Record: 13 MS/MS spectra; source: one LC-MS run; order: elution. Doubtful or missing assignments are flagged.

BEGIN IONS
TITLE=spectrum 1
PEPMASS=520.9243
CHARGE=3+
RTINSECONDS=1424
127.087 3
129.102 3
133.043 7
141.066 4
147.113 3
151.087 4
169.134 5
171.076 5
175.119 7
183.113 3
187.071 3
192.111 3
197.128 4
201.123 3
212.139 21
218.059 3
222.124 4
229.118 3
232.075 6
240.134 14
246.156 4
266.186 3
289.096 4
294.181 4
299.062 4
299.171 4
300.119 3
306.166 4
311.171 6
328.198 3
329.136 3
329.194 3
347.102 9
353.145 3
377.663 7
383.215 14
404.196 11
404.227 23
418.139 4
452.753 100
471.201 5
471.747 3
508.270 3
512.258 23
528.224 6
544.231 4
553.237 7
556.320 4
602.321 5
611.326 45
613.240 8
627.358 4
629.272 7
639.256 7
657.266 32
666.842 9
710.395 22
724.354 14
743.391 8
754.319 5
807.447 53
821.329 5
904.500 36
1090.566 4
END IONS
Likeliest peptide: GT[-18.0106]VAC[+57.0215]GEPPVVEHAR (confidence 85%); other (confidence 15%)
Calculated monoisotopic mass: 1559.7515 Da
Precursor error: -0.2 ppm
Backbone bonds with an ion: 13 of 14
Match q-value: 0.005
Order not fixed by the main ion series: G1-T2
Annotated peaks: y1 +R 175.12 | y2 +A 246.16 | y3 +H 383.22 | y3++ 192.11 | y4 +E 512.26 | y5 +V 611.33 | y5++ 306.17 | y6 +V 710.40 | y7 +P 807.45 | y7++ 404.23 | y8 +P 904.50 | y8++ 452.75 | y10 +GE 1090.57 | b2 +GT[-18.0106] 141.07 | b3 +V 240.13 | b4 +A 311.17 | b5 +C[+57.0215] 471.20 | b6 +G 528.22 | b7 +E 657.27 | b8 +P 754.32 | y9-H2O++ 508.27 | b3-H2O 222.12 | b7-H2O 639.26 | a3 212.14 | a7 629.27 | PV-CO internal 169.13 | T[-18.0106]V internal 183.11 | GE internal 187.07 | PV internal 197.13 | VE-CO internal 201.12 | C[+57.0215]G internal 218.06 | VE internal 229.12 | AC[+57.0215] internal 232.08 | AC[+57.0215]G internal 289.10 | PPV internal 294.18 | C[+57.0215]GE internal 347.10 | AC[+57.0215]GE internal 418.14 | C(cam) immonium 133.04

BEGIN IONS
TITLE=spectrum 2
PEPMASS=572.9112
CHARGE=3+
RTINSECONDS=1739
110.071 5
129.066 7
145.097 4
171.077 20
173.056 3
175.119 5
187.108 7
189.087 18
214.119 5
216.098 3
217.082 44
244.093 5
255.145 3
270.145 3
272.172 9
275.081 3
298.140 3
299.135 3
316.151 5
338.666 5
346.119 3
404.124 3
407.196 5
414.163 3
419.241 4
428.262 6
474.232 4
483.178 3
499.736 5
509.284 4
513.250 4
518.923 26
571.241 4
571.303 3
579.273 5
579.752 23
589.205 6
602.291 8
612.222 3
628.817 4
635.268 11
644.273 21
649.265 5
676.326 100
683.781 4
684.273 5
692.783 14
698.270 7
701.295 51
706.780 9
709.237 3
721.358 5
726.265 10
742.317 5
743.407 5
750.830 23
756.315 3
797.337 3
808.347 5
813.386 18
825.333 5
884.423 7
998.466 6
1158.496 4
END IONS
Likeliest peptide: TDVNEC[+57.0215]NAHPC[+57.0215]FPR (confidence 99%)
Calculated monoisotopic mass: 1715.7144 Da
Precursor error: -1.5 ppm
Backbone bonds with an ion: 13 of 13
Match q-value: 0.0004
Order not fixed by the main ion series: none
Annotated peaks: y1 +R 175.12 | y2 +P 272.17 | y3 +F 419.24 | y4 +C[+57.0215] 579.27 | y5 +P 676.33 | y5++ 338.67 | y6 +H 813.39 | y6++ 407.20 | y7 +A 884.42 | y8 +N 998.47 | y8++ 499.74 | y9 +C[+57.0215] 1158.50 | y9++ 579.75 | y10++ +E 644.27 | y11++ +N 701.30 | y12++ +V 750.83 | y13++ +D 808.35 | b2 +TD 217.08 | b3 +V 316.15 | y2-NH3 255.15 | y9-NH3++ 571.24 | y10-H2O++ 635.27 | y11-NH3++ 692.78 | y12-NH3++ 742.32 | b3-H2O 298.14 | a2 189.09 | VN internal 214.12 | NE-CO internal 216.10 | NE internal 244.09 | C[+57.0215]N internal 275.08 | C[+57.0215]NA internal 346.12 | NEC[+57.0215] internal 404.12 | C[+57.0215]NAH internal 483.18 | H immonium 110.07

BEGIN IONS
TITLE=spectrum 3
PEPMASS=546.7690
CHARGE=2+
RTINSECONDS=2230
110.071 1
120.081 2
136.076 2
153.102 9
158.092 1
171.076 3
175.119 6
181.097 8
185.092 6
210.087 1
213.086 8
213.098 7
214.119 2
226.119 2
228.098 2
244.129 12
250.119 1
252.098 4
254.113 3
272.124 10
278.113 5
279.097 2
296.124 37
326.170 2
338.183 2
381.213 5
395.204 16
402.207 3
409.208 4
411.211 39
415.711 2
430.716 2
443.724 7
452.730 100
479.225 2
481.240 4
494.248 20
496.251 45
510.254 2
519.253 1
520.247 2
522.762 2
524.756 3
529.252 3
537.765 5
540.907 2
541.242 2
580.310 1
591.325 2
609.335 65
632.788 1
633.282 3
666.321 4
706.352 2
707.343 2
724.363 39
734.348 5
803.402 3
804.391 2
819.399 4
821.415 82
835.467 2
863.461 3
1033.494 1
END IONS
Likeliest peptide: STT[-18.0106]PDITGYR (confidence 80%); ST[-18.0106]TPDITGYR (confidence 5%); other (confidence 15%)
Annotated peaks (top candidate): y1 +R 175.12 | y2 +Y 338.18 | y3 +G 395.20 | y4 +T 496.25 | y5 +I 609.34 | y6 +D 724.36 | y7 +P 821.42 | y7++ 411.21 | y8++ +T[-18.0106] 452.73 | b3 +STT[-18.0106] 272.12 | y1-NH3 158.09 | y4-NH3 479.23 | y5-H2O 591.33 | y6-H2O 706.35 | y6-NH3 707.34 | y7-H2O 803.40 | y7-NH3 804.39 | y7-H2O++ 402.21 | y8-H2O++ 443.72 | y9-H2O++ 494.25 | b2-H2O 171.08 | b3-H2O 254.11 | a3 244.13 | p-H2O++ 537.77 | T[-18.0106]P-CO internal 153.10 | T[-18.0106]P internal 181.10 | TT[-18.0106] internal 185.09 | PD internal 213.09 | T[-18.0106]PD-H2O internal 278.11 | T[-18.0106]PD internal 296.12 | PDI internal 326.17 | T[-18.0106]PDI internal 409.21 | Y immonium 136.08

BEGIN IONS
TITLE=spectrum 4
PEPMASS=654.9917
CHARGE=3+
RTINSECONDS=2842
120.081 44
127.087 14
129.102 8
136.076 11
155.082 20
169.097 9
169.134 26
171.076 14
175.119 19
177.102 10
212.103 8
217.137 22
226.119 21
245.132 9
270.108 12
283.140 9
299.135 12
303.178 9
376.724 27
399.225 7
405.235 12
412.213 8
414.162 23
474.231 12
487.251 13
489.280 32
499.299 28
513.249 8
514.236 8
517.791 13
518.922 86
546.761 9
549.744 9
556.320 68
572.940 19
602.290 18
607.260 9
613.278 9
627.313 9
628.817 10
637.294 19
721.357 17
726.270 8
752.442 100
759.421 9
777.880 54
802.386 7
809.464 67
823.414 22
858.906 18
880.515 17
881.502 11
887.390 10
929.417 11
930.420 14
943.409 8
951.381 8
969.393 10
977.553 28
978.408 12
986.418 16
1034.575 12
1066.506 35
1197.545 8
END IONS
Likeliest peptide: SGDR[+0.9840]GETGPAGPAGPVGPVGAR (confidence 40%); other (confidence 60%)
Annotated peaks: y1 +R 175.12 | y3 +GA 303.18 | y5 +PV 499.30 | y6 +G 556.32 | y8 +PV 752.44 | y8++ 376.72 | y9 +G 809.46 | y9++ 405.24 | y11 +PA 977.55 | y11++ 489.28 | y12 +G 1034.58 | y12++ 517.79 | b11 986.42 | b11-NH3 969.39 | GPA internal 226.12 | GPAG internal 283.14

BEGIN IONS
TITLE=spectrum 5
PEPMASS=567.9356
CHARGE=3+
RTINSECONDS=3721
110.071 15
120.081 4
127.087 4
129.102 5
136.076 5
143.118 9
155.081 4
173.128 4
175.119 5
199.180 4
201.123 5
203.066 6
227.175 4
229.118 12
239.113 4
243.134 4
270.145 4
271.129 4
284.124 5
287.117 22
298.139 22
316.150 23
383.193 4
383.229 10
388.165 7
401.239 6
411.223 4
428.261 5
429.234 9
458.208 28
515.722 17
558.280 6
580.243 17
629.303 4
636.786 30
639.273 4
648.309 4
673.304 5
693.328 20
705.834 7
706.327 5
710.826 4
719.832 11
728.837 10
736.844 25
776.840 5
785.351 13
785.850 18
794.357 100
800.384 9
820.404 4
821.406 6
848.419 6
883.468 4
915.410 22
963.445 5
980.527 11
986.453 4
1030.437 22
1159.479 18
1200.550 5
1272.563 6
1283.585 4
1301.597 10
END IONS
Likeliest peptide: KTSLEDFYLDE[+57.0215]ER (confidence 15%); KTSLEDFYLDEE[+57.0215]R (confidence 15%); KTSLEDFYLD[+57.0215]EER (confidence 10%); other (confidence 60%)
Annotated peaks (top candidate): y1 +R 175.12 | y9 1272.56 | y9++ 636.79 | y10++ +L 693.33 | y11++ +S 736.84 | F immonium 120.08 | Y immonium 136.08

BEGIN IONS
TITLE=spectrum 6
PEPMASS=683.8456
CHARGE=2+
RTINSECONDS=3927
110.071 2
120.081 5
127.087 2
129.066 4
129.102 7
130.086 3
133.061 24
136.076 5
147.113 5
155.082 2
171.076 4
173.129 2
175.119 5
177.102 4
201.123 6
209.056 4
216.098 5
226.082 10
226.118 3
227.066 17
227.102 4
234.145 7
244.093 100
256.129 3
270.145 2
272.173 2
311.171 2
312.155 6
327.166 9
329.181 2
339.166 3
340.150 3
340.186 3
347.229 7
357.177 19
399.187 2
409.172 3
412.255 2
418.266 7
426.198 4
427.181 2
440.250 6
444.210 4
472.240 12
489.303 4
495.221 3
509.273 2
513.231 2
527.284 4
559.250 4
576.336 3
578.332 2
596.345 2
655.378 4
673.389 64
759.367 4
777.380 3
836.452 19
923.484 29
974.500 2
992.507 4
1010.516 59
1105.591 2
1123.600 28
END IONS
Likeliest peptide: N[+0.9840]QLSSYPSAALSK (confidence 70%); NQ[+0.9840]LSSYPSAALSK (confidence 30%)
Annotated peaks (top candidate): y1 +K 147.11 | y2 +S 234.15 | y3 +L 347.23 | y4 +A 418.27 | y5 +A 489.30 | y6 +S 576.34 | y7 +P 673.39 | y8 +Y 836.45 | y9 +S 923.48 | y10 +S 1010.52 | y11 +L 1123.60 | b2 +N[+0.9840]Q 244.09 | b3 +L 357.18 | b4 +S 444.21 | y1-H2O 129.10 | y1-NH3 130.09 | y7-H2O 655.38 | y10-H2O 992.51 | y11-H2O 1105.59 | b2-H2O 226.08 | b2-NH3 227.07 | b3-H2O 339.17 | b3-NH3 340.15 | b4-H2O 426.20 | b4-NH3 427.18 | b5-H2O 513.23 | a2 216.10 | a3 329.18 | LS-CO internal 173.13 | LS internal 201.12 | PSA internal 256.13 | PSAA internal 327.17 | PSAAL internal 440.25 | PSAALS internal 527.28 | Y immonium 136.08

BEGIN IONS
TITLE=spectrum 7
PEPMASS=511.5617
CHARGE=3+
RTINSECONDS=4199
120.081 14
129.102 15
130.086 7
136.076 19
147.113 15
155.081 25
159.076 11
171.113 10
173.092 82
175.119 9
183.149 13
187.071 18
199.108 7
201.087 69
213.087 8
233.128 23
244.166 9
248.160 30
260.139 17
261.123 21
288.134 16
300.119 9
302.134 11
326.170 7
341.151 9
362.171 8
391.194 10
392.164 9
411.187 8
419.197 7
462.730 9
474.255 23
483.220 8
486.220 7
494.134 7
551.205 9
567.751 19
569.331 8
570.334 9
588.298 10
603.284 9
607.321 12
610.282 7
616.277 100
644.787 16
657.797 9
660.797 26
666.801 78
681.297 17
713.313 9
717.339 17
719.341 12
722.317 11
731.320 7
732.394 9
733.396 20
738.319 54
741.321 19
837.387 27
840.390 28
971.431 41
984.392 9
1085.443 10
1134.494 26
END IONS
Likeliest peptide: AETPYMVMNPETK with a sodium ion in place of a proton (+21.982 Da) (unlocalised) (confidence 90%)
Annotated peaks: y1 +K 147.11 | y2 +T 248.16 | y5 +NPE[+21.9819] 610.28 | y6 +M 741.32 | y7 +V 840.39 | y8 +M 971.43 | y8++ 486.22 | y9++ +Y 567.75 | y10++ +P 616.28 | y10+++ 411.19 | y11++ +T 666.80 | y12++ +E 731.32 | b2 +AE 201.09 | b3 +T 302.13 | b10 1134.49 | y1-H2O 129.10 | y1-NH3 130.09 | y11-H2O++ 657.80 | y12-H2O++ 722.32 | a2 173.09 | TP-CO internal 171.11 | TP internal 199.11 | PY-CO internal 233.13 | PY internal 261.12 | TPY internal 362.17 | PYM internal 392.16 | Y immonium 136.08

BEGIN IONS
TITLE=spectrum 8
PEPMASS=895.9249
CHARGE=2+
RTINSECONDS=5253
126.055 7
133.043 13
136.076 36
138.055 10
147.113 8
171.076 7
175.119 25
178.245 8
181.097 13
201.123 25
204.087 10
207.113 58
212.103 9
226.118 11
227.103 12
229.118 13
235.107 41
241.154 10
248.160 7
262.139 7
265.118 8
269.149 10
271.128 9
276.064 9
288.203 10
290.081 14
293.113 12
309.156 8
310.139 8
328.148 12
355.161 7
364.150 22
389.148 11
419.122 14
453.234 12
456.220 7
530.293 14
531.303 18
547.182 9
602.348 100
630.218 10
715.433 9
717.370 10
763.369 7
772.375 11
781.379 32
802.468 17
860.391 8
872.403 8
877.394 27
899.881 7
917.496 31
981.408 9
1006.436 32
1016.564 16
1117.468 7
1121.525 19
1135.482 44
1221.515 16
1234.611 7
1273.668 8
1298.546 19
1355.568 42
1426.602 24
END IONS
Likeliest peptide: DIC[+57.0215]EEQVN[+0.9840]SLPGSITK (confidence 99%)
Calculated monoisotopic mass: 1789.8404 Da
Precursor error: -2.9 ppm
Backbone bonds with an ion: 10 of 15
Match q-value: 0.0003
Order not fixed by the main ion series: D1-I2, E5-Q6, P11-I14
Annotated peaks: y1 +K 147.11 | y2 +T 248.16 | y6 602.35 | y7 +L 715.43 | y8 +S 802.47 | y9 +N[+0.9840] 917.50 | y10 +V 1016.56 | y12 +EQ 1273.67 | b2 +DI 229.12 | b3 +C[+57.0215] 389.15 | a2 201.12 | C[+57.0215]EE internal 419.12 | C[+57.0215]EEQ internal 547.18 | C(cam) immonium 133.04

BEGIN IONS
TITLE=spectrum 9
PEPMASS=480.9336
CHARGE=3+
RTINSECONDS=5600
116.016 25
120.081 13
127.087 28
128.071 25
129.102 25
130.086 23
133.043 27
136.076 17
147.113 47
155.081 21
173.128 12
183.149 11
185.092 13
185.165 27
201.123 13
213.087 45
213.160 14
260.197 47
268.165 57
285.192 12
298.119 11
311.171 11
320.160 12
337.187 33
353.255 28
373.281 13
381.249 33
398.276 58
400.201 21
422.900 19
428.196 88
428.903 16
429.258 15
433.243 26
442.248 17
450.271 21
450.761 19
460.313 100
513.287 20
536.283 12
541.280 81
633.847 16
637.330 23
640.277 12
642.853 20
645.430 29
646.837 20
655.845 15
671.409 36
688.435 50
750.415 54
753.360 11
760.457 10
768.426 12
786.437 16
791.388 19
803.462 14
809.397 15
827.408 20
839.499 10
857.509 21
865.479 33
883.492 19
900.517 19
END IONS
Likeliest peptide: IPGLC[+57.0215]PDGK[+43.0058]SILK (confidence 85%); [+43.0058]-IPGLC[+57.0215]PDGKSILK (confidence 5%)
Calculated monoisotopic mass: 1439.7806 Da
Precursor error: -1.2 ppm
Backbone bonds with an ion: 9 of 12
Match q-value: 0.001
Order not fixed by the main ion series: I1-G3, G8-K9
Annotated peaks (top candidate): y1 +K 147.11 | y2 +L 260.20 | y3 +I 373.28 | y4 +S 460.31 | y6 +GK[+43.0058] 688.44 | y7 +D 803.46 | y8 +P 900.52 | y8++ 450.76 | b3 +IPG 268.17 | b4 +L 381.25 | b5 +C[+57.0215] 541.28 | b7 +PD 753.36 | y1-H2O 129.10 | y1-NH3 130.09 | y6-NH3 671.41 | y7-NH3 786.44 | y8-NH3 883.49 | y8-NH3++ 442.25 | y12-NH3++ 655.85 | a2 183.15 | a4 353.26 | a5 513.29 | PGLC[+57.0215] internal 428.20 | PGLC[+57.0215]PD internal 640.28 | C(cam) immonium 133.04

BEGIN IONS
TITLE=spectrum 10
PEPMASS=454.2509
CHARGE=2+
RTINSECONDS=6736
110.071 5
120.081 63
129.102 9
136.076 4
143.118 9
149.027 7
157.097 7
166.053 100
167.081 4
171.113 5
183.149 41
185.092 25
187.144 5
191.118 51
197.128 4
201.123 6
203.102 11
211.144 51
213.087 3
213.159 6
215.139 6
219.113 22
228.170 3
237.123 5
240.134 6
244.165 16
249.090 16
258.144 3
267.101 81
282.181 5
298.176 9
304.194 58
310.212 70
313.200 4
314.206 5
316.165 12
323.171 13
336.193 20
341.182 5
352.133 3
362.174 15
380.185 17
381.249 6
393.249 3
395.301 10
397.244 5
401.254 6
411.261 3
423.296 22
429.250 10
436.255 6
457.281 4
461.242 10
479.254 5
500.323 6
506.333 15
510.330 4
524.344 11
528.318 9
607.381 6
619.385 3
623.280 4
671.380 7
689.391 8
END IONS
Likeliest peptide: FAPIVLTM[+15.9949] (confidence 99%)
Calculated monoisotopic mass: 906.4885 Da
Precursor error: -1.4 ppm
Backbone bonds with an ion: 6 of 7
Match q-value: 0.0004
Order not fixed by the main ion series: F1-A2
Annotated peaks: y1 +M[+15.9949] 166.05 | y2 +T 267.10 | y3 +L 380.19 | y4 +V 479.25 | y6 +PI 689.39 | b2 +FA 219.11 | b3 +P 316.17 | b4 +I 429.25 | b5 +V 528.32 | y2-CH4SO 203.10 | y2-H2O 249.09 | y3-H2O 362.17 | y4-H2O 461.24 | y6-H2O 671.38 | a2 191.12 | a4 401.25 | a5 500.32 | PI-CO internal 183.15 | LT-CO internal 187.14 | LT-H2O internal 197.13 | PI internal 211.14 | IV internal 213.16 | LT internal 215.14 | API internal 282.18 | PIV internal 310.21 | VLT internal 314.21 | APIV internal 381.25 | PIVL internal 423.30 | PIVLT internal 524.34 | F immonium 120.08

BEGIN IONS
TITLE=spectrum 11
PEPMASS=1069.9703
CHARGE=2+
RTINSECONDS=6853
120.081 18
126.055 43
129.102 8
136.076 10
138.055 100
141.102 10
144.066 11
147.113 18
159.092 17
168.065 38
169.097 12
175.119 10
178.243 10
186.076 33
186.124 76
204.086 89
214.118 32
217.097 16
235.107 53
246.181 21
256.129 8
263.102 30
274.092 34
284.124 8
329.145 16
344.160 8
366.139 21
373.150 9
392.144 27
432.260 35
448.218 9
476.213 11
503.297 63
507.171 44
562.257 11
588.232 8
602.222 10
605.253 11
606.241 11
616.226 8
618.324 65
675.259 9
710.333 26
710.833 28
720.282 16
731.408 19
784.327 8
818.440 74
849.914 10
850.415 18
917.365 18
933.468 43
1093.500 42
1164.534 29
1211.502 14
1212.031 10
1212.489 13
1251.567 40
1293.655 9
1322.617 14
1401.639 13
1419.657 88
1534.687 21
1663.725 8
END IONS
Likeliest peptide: NVN[+0.9840]FEDPASAC[+57.0215]DSIN[+0.9840]AWVK (confidence 95%)
Calculated monoisotopic mass: 2137.9263 Da
Precursor error: -0.1 ppm
Backbone bonds with an ion: 16 of 18
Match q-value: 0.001
Order not fixed by the main ion series: N1-V2, P7-A8
Annotated peaks: y1 +K 147.11 | y2 +V 246.18 | y3 +W 432.26 | y4 +A 503.30 | y5 +N[+0.9840] 618.32 | y6 +I 731.41 | y7 +S 818.44 | y8 +D 933.47 | y9 +C[+57.0215] 1093.50 | y10 +A 1164.53 | y11 +S 1251.57 | y13 +PA 1419.66 | y13++ 710.33 | y14 +D 1534.69 | y15 +E 1663.73 | b2 +NV 214.12 | b3 +N[+0.9840] 329.15 | b4 +F 476.21 | b5 +E 605.25 | b6 +D 720.28 | y1-H2O 129.10 | y13-H2O 1401.64 | b5-NH3 588.23 | a2 186.12 | a4 448.22 | PA-CO internal 141.10 | PA internal 169.10 | N[+0.9840]F-CO internal 235.11 | PAS internal 256.13 | N[+0.9840]F internal 263.10 | DPA internal 284.12 | N[+0.9840]AW internal 373.15 | N[+0.9840]FE internal 392.14 | N[+0.9840]FED internal 507.17 | PASAC[+57.0215]D internal 602.22 | F immonium 120.08 | W immonium 159.09 | y13++ M+1 710.83

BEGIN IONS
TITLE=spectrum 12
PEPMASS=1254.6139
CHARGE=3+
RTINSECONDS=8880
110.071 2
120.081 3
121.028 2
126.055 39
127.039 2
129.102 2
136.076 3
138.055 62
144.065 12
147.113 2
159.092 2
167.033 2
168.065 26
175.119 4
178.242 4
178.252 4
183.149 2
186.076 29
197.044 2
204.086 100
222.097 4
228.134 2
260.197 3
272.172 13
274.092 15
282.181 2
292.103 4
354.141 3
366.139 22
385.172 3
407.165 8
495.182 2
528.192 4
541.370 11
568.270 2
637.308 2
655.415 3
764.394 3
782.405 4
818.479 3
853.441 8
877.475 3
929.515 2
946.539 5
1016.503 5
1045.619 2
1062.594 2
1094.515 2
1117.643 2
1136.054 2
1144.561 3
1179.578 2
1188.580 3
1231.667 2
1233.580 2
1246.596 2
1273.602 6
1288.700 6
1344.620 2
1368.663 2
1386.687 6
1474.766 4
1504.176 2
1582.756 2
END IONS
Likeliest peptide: SEHITTLAYQELPTADLM[+15.9949]QEWGDAVQYNPAIIK (confidence 75%); SEHITTLAYQELP[+15.9949]TADLMQEWGDAVQYNPAIIK (confidence 20%)
Annotated peaks (top candidate): y1 +K 147.11 | y2 +I 260.20 | y5 +PAI 541.37 | y6 +N 655.42 | y7 +Y 818.48 | y8 +Q 946.54 | y11 +DAV 1231.67 | y12 +G 1288.70 | y13 +W 1474.77 | y21++ 1188.58 | b3 +SEH 354.14 | b5 +IT 568.27 | b7 +TL 782.41 | b8 +A 853.44 | b9 +Y 1016.50 | b10 +Q 1144.56 | b11 +E 1273.60 | b11++ 637.31 | b12 +L 1386.69 | y1-H2O 129.10 | y8-NH3 929.52 | y21-H2O++ 1179.58 | b7-H2O 764.39 | H immonium 110.07 | Y immonium 136.08 | W immonium 159.09

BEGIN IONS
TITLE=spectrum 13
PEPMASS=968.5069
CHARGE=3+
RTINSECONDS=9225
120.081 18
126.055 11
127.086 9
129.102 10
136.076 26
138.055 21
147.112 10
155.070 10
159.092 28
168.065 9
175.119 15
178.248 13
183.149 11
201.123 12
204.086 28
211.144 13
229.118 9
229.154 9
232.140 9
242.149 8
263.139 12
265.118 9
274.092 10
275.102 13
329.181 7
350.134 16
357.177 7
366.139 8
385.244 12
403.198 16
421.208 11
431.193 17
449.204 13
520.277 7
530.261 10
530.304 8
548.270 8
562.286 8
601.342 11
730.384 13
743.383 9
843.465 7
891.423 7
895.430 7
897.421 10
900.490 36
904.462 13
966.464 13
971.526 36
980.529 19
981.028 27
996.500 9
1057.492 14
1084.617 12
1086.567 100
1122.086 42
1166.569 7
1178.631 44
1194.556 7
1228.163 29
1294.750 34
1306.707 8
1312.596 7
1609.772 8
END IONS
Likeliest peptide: EYGVVLAPDGSTVAVEPLLAGLEAGLQGR and a sodium ion in place of a proton (+21.982 Da), position not fixed by the fragments (confidence 90%)
Annotated peaks: y1 +R 175.12 | y2 +G 232.14 | y5 +GLQ 530.30 | y6 +A 601.34 | y7 +E 730.38 | y8 +L 843.47 | y9 +G 900.49 | y10 +A 971.53 | y11 +L 1084.62 | y13 +PL 1294.75 | y22++ 1086.57 | y23++ +A 1122.09 | y24++ +L 1178.63 | y25++ +V 1228.16 | b3 +EYG 350.13 | b4 +V 449.20 | b5 +V 548.27 | b16 1609.77 | b2-H2O 275.10 | b4-H2O 431.19 | b5-H2O 530.26 | a2 265.12 | a4 421.21 | a5 520.28 | PL-CO internal 183.15 | TV internal 201.12 | PL internal 211.14 | VE internal 229.12 | LQ internal 242.15 | Y immonium 136.08

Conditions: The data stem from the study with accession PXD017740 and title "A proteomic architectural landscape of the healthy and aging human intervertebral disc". Taxonomy: Homo sapiens. Experimental condition: material: intervertebral disc; extract: 4M guanidine hydrochloride extract, tryptic peptides; fraction: high pH reversed-phase fraction 2. The protein sample was treated with trypsin for digestion. Instrument: Orbitrap Fusion Lumos, HCD.